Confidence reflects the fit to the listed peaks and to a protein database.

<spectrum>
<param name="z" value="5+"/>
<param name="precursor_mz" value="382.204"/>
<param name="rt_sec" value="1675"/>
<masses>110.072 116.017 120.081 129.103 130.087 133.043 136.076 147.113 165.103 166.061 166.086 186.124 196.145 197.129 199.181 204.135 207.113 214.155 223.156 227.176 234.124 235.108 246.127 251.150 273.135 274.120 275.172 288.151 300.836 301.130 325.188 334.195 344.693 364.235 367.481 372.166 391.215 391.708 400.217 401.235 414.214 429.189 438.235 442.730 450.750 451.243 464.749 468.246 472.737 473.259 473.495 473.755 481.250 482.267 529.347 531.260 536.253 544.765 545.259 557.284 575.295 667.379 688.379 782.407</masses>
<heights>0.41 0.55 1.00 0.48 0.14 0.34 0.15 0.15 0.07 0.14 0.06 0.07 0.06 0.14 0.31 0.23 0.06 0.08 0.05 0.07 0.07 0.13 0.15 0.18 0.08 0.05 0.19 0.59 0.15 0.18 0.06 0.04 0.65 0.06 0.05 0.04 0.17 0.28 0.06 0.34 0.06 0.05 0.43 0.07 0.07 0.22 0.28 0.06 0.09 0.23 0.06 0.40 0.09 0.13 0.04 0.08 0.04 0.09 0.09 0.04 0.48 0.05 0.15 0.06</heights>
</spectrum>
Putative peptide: QLKDKADFC[Carbamidomethyl]IIHYAGK (99%)
Modified residues: carbamidomethylation on C9 | Molecular formula: C86H135N23O24S | Explained intensity: 80% | Backbone bonds with an ion: 9 of 15 | Measured neutral mass: 1905.984 Da
Matched peaks: 110.072 imm. H, 120.081 imm. F, 129.103 y1-H2O, 130.087 y1-NH3, 133.043 imm. C(cam), 136.076 imm. Y, 147.113 y1, 186.124 y2-H2O, 199.181 internal II-CO, 204.135 y2, 207.113 internal YA-CO, 214.155 a2, 223.156 internal IH-CO, 227.176 internal II, 235.108 internal YA, 246.127 internal C[Carbamidomethyl]I-CO, 251.150 internal IH, 273.135 internal HY-CO, 274.120 internal C[Carbamidomethyl]I, 275.172 y3, 288.151 y5 2+, 301.130 internal HY, 334.195 b6-NH3 2+, 344.693 y6 2+, 364.235 internal IIH, 372.166 internal HYA, 391.215 b7-H2O 2+, 391.708 b7-NH3 2+, 400.217 b7 2+, 401.235 y7 2+, 414.214 internal IHY, 429.189 internal HYAG, 438.235 y4, 464.749 b8-H2O 2+, 468.246 b4-NH3, 472.737 y8-NH3 2+, 473.755 b8 2+, 481.250 y8 2+, 544.765 b9-H2O 2+, 545.259 b9-NH3 2+, 575.295 y5, 667.379 b6-NH3, 688.379 y6, 782.407 b7-NH3

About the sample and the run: Source species: Homo sapiens. Sample conditions: strain: HUVEC; material: endothelial cell lysate immunoprecipitate; treatment: untreated; time: 0 min; method: nanoLC-MS/MS Q Exactive, label-free DDA. Enzyme used for proteolysis: trypsin. Dissociation method: HCD.